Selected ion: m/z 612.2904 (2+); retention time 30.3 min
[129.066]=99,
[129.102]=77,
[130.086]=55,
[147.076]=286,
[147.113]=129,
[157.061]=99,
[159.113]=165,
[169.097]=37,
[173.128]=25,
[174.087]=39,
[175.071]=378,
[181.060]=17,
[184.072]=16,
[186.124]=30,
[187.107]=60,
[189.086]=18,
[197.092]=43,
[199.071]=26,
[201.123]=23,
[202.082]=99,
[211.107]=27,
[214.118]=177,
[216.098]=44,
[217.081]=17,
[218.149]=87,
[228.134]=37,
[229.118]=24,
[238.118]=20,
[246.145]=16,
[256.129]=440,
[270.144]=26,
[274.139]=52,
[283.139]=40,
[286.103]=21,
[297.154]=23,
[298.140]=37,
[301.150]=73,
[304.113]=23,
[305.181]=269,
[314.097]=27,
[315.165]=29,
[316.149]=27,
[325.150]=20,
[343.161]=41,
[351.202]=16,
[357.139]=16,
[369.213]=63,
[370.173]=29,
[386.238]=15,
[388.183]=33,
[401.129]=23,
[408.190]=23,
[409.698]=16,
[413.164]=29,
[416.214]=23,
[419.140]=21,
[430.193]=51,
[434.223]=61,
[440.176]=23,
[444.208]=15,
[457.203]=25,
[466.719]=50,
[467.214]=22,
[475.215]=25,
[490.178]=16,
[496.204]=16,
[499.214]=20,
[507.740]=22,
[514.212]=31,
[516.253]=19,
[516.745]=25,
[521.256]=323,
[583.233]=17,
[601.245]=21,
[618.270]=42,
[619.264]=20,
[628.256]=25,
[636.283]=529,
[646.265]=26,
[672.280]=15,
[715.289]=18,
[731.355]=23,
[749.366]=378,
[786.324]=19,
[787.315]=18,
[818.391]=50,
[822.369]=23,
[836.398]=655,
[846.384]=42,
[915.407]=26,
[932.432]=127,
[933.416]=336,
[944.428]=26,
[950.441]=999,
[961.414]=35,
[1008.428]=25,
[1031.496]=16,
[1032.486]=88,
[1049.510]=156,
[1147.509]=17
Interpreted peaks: {"129.102": "y1-18", "130.086": "y1-17", "147.076": "a2", "147.113": "y1", "157.061": "b2-18", "159.113": "internal SV-28", "169.097": "internal SV-18", "174.087": "internal NS-28", "175.071": "b2", "184.072": "internal NS-18", "186.124": "internal VN-28", "187.107": "internal SV", "189.086": "internal SE-28", "199.071": "internal SE-18", "201.123": "y2-17", "202.082": "internal NS", "214.118": "internal VN", "217.081": "internal SE", "218.149": "y2", "229.118": "internal LD", "246.145": "a3", "256.129": "b3-18", "274.139": "b3", "283.139": "internal SVN-18", "286.103": "internal SES-18", "297.154": "internal NSL-18", "298.140": "internal SLD-18", "301.150": "internal SVN", "304.113": "internal SES", "305.181": "y3", "315.165": "internal NSL", "316.149": "internal SLD", "370.173": "b4-18", "388.183": "b4", "409.698": "y8-18^2", "416.214": "y4-18", "419.140": "internal DSES", "430.193": "internal NSLD", "434.223": "y4", "457.203": "b5-18", "466.719": "y9-18^2", "467.214": "y9-17^2", "475.215": "b5", "516.253": "y10-18^2", "516.745": "y10-17^2", "521.256": "y5", "618.270": "y6-18", "636.283": "y6", "731.355": "y7-18", "749.366": "y7", "818.391": "y8-18", "836.398": "y8", "932.432": "y9-18", "933.416": "y9-17", "950.441": "y9", "1031.496": "y10-18", "1032.486": "y10-17", "1049.510": "y10"}
Suggested sequence: SSVNSLDSESAK
Assignment confidence: near certain, 99%
Elemental formula: C48H82N14O23
Monoisotopic mass: 1222.5677 Da
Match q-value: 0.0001
Precursor neutral mass: 1222.566 Da
Residues whose order the peaks leave open: none

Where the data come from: The sample was taken from Marchantia polymorpha. Peptides were produced with trypsin as the protease. The instrument in this experiment was Orbitrap Exploris 480; ions were fragmented by HCD.